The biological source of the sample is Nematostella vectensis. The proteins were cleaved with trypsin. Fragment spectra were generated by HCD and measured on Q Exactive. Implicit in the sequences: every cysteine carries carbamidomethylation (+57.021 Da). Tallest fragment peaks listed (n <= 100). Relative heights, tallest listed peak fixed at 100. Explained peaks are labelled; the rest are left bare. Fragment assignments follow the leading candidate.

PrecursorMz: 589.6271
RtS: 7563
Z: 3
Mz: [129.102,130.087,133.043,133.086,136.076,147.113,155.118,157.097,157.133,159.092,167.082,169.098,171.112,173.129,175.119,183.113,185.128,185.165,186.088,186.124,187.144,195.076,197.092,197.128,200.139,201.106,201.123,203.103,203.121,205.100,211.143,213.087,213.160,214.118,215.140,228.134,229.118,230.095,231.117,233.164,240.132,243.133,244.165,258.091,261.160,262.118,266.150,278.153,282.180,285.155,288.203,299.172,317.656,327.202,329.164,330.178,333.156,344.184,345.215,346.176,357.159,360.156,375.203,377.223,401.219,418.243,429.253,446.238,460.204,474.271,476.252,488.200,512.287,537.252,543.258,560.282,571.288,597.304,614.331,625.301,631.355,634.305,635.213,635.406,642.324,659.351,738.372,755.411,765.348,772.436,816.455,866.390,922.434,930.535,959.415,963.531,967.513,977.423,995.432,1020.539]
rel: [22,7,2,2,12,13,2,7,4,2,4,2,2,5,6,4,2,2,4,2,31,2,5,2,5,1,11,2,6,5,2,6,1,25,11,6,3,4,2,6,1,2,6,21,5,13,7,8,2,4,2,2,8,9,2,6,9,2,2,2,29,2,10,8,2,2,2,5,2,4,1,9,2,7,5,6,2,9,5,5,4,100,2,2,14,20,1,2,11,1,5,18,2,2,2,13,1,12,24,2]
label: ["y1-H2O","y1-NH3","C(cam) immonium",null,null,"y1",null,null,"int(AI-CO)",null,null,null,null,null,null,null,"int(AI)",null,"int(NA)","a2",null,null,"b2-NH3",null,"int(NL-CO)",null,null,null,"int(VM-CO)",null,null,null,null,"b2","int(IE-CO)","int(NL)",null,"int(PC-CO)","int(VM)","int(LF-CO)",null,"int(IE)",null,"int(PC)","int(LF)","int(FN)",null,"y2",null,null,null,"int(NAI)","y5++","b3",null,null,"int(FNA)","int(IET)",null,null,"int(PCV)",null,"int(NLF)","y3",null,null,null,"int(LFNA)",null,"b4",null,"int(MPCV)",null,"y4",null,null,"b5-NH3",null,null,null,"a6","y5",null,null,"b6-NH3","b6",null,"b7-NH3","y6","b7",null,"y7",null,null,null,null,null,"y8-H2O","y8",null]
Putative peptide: VNLFNAIETMPCVMK (0.99)
Mods: only the fixed ones; Chemical formula: C77H127N19O22S3; Theoretical neutral mass: 1765.8565 Da; Share of listed intensity explained: 69%; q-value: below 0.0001; Measured neutral mass: 1765.859 Da; Residues whose order the peaks leave open: V1-N2, N5-A6